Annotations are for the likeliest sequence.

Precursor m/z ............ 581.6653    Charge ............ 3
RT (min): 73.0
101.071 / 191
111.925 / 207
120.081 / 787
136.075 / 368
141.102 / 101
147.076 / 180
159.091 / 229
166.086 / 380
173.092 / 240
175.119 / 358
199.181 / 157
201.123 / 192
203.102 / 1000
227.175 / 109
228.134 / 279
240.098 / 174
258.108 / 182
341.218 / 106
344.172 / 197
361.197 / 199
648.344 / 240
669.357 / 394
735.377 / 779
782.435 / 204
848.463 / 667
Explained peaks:
ion	m/z
y1+ +R	175.12
y2+ +W	361.20
y5+ +STV	648.34
y6+ +S	735.38
y7+ +L	848.46
b7+	669.36
b8+ +I	782.44
y2-NH3+	344.17
a2+	141.10
internal-IL-CO	199.18
internal-SL	201.12
internal-IL	227.18
internal-LN	228.13
internal-LNI	341.22
imm W	159.09
Ranking: {"APVSSLNILLSSTVWR": 0.90}
Mass error: +0.8 ppm | Matched intensity: 53% | Backbone bonds with an ion: 7 of 15 | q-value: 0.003 | Protein match: Probable phosphoketolase (Synpcc7942_2080, Q31LF9) | Protein positions: 521-536 | Species: Synechococcus elongatus | Neutral mass: 1741.974 Da | Stretches of unproven order: A1-N7, S12-V14

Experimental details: The sample comes from Synechococcus elongatus PCC 7942 = FACHB-805. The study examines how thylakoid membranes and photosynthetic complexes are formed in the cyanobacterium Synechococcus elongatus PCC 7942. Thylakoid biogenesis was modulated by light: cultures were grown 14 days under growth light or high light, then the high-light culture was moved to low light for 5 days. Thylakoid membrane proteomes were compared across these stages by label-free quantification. Isolated thylakoid membranes digested in-solution with trypsin (Rapigest, ammonium bicarbonate), C18 StageTip desalting; nanoLC-MS/MS on a Q Exactive in data-dependent top-10 mode; label-free quantification in Progenesis QI. Sample conditions: strain: PCC 7942; material: isolated thylakoid membranes; genotype: wild type; medium: BG11; treatment: growth light (40 µmol photons m-2 s-1); time: 14 days. The sample was digested using trypsin. Instrument | Q Exactive.